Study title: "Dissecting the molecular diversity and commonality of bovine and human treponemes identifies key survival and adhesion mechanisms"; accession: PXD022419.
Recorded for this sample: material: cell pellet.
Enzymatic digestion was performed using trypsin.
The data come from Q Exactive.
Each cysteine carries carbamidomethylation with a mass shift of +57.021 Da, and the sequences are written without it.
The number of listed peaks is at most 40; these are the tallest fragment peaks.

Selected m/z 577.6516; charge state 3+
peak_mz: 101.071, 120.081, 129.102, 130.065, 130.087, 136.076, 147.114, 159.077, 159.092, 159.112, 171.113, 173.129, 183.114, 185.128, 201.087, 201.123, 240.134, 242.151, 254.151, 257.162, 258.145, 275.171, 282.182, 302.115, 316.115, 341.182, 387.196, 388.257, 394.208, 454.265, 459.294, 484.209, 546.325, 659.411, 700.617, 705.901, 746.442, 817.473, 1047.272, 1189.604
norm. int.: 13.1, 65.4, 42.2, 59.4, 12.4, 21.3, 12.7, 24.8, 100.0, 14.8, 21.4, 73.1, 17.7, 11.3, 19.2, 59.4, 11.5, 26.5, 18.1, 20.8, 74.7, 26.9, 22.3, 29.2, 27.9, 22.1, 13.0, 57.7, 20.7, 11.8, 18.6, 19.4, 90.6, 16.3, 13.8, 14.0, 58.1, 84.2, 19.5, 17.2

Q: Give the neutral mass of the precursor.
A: 1729.933 Da, found by subtracting 1.00728 from the m/z and multiplying the difference by 3.

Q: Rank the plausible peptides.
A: LSVAEDWIASLSALQK
Confidence: 0.99
Could also be: none found

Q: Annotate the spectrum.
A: 101.071 imm. Q, 129.102 y1-H2O, 130.087 y1-NH3, 147.114 y1, 159.077 internal AS, 159.092 imm. W, 171.113 internal VA, 173.129 a2, 183.114 b2-H2O, 185.128 internal IA, 201.087 internal AE, 201.123 b2, 242.151 internal LQ, 257.162 y2-H2O, 258.145 y2-NH3, 275.171 y2, 282.182 b3-H2O, 302.115 internal DW, 316.115 internal AED, 388.257 y3, 459.294 y4, 546.325 y5, 659.411 y6, 746.442 y7, 817.473 y8

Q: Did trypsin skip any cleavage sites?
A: Zero.

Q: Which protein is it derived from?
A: Paraslipin (FUT82_15250, A0A0B7GXI6, Treponema phagedenis), residues 268 to 283.

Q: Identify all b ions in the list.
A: b2.